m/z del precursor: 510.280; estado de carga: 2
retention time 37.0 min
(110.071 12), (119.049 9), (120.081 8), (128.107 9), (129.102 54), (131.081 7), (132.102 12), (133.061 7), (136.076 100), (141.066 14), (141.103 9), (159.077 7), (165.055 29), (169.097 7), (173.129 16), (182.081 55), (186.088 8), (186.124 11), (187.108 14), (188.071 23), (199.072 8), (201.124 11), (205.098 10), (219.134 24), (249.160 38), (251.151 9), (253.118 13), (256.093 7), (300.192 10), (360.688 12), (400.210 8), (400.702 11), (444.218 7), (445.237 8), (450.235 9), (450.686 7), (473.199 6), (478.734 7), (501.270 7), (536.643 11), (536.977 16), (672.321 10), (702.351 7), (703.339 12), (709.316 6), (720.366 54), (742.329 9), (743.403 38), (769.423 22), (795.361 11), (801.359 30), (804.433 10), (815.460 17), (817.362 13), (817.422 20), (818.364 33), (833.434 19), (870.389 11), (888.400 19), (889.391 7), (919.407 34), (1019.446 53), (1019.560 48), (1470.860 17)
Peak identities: 132.102 y1, 300.192 y3, 501.270 y5, 743.403 y7, 720.366 b6, 360.688 b6 2+, 817.422 b7, 702.351 b6-H2O, 703.339 b6-NH3, 400.210 b7-H2O 2+, 400.702 b7-NH3 2+, 249.160 a2, 1019.560 p, 444.218 internal KNSN, 136.076 immonium Y
Sequence: YIKNSNPAL - 98%
Modifications: none
Elemental formula: C46H74N12O14
Protein's organism: Homo sapiens
Precursor neutral mass: 1018.545 Da
Order taken from the database: Y1-I2, K3-N4, S5-N6

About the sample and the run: The origin of the sample is Homo sapiens. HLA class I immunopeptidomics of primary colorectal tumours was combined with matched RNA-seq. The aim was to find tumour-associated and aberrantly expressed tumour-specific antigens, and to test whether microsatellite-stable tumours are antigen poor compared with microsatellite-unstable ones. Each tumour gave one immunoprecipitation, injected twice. No protease was used to prepare these peptides. Note that the instrument was Orbitrap Ascend.